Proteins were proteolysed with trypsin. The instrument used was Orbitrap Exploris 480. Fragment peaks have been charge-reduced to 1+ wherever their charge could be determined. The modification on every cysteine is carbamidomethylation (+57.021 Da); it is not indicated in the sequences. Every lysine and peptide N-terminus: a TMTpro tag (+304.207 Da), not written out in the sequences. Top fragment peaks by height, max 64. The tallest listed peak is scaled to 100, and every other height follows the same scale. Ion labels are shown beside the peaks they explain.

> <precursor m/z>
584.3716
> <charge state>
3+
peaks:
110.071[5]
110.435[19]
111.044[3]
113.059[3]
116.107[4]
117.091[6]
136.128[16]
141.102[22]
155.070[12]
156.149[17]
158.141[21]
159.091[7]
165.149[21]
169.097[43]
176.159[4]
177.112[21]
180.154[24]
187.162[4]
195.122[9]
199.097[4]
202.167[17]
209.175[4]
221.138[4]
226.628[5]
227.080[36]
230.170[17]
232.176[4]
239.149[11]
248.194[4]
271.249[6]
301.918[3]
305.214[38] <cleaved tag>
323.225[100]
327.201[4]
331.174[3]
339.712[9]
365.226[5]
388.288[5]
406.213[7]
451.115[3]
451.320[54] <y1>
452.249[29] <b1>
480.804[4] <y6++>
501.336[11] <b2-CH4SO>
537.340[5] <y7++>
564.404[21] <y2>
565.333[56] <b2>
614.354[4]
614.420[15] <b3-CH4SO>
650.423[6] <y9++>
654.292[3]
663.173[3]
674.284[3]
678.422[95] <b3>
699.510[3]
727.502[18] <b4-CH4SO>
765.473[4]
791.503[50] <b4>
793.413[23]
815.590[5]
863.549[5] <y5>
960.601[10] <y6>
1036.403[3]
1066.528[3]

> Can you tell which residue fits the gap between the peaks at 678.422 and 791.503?
The gap is 113.081, which matches leucine or isoleucine (L/I), residue mass 113.084.

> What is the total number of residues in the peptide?
Residue count: 10.

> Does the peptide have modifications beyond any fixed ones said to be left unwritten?
Yes. Modification(s): oxidation on M1.

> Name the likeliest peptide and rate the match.
M[+15.9949]LLIPAIDLK
Confidence in the match: confident

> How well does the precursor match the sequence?
m/z (calc) = 584.3714; error = +0.3 ppm.

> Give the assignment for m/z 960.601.
m/z 960.601 corresponds to y6, i.e. the last 6 residues (PAIDLK), charge 1+.

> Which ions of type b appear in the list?
b1, b2, b3 and b4.